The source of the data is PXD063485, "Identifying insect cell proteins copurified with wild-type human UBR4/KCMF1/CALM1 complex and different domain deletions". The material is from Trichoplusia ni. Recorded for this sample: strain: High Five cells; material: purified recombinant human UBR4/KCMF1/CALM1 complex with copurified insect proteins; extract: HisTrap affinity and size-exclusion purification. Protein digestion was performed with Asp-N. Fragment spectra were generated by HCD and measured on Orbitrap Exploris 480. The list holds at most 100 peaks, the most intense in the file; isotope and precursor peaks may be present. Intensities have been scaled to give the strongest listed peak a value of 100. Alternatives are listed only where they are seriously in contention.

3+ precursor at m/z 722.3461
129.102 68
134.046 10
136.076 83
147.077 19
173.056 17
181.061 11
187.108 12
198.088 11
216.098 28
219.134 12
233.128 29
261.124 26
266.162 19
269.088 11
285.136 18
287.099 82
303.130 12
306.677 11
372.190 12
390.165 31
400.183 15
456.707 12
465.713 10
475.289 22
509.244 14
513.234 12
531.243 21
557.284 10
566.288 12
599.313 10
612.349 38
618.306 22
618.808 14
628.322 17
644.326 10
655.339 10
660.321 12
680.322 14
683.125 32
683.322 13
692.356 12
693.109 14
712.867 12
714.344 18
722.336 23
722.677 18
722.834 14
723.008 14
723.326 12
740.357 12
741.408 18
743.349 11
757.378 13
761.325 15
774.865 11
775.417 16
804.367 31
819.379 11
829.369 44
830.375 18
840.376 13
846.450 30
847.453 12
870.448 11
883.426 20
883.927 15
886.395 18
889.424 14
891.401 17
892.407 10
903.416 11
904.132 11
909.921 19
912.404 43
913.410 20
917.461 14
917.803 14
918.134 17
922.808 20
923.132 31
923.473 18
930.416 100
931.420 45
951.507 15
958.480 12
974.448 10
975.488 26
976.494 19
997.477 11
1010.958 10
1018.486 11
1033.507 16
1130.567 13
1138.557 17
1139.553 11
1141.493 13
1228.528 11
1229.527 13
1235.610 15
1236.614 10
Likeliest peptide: DGNLKADDTPYEAYHKQLS (99%)
PTMs: none
Elemental formula: C94H141N25O34
Calculated monoisotopic mass: 2164.0073 Da
Error: +4.2 ppm
Bond coverage: 16 of 18
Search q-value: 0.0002
From protein: Conserved oligomeric Golgi complex subunit 3 (LOC113496363, A0A7E5VSN1)
Residues: 83-101
Species: Trichoplusia ni
Peaks accounted for:
136.076  imm. Y
173.056  b2
219.134  y2
233.128  PY-28 internal
261.124  PY internal
266.162  HK internal
269.088  b3-18
287.099  b3
306.677  y5(2+)
372.190  a4
390.165  PYE internal
400.183  b4
456.707  b9-18(2+)
465.713  b9(2+)
475.289  y4
557.284  YHKQ internal
599.313  b6
612.349  y5
618.306  y10(2+)
618.808  y10(2+) 13C
660.321  y11-17(2+)
714.344  b7
761.325  PYEAYH internal
775.417  y6
819.379  y14(2+)
829.369  b8
830.375  b8 13C
846.450  y7
847.453  y7 13C
883.426  y15(2+)
883.927  y15(2+) 13C
909.921  b16(2+)
912.404  b9-18
913.410  b9-18 13C
930.416  b9
931.420  b9 13C
975.488  y8
976.494  y8 13C
1138.557  y9
1139.553  y9 13C
1235.610  y10
1236.614  y10 13C